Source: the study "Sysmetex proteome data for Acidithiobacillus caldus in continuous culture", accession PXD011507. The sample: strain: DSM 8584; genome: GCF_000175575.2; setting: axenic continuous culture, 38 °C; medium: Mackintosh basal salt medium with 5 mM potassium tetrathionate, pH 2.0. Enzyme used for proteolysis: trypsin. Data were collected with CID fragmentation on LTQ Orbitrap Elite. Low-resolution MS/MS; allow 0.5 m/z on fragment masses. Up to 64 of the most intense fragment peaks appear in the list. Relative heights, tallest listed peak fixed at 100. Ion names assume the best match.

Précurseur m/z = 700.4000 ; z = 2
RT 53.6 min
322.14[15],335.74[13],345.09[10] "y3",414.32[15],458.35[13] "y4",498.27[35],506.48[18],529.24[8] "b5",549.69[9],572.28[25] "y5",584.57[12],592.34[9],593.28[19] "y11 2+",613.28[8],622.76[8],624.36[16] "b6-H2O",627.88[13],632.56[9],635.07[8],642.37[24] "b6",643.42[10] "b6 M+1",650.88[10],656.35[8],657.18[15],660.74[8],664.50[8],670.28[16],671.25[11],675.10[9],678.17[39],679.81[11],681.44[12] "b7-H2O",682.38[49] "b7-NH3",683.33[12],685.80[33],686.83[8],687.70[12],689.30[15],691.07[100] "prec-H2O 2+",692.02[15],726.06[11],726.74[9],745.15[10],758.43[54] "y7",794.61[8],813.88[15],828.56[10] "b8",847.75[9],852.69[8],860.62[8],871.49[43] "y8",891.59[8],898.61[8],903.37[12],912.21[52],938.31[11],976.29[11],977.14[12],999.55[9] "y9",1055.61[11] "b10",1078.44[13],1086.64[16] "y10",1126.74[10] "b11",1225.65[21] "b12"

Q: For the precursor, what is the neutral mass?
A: A neutral mass of 1398.785 Da follows from (m/z − 1.00728) × 2.

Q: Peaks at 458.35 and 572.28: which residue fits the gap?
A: The residue mass of asparagine (N) is 114.04, which matches the gap of 113.93.

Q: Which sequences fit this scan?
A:
1. TLVSQLGENIAVR, probability 0.99

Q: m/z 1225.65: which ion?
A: At m/z 1225.65: b12, corresponding to the first 12 residues (TLVSQLGENIAV), charge 1+.

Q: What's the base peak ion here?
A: The peak at m/z 691.07 is the ion prec-H2O 2+, which here means the whole peptide after loss of water.

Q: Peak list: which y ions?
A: y3, y4, y5, y7, y8, y9, y10 and y11.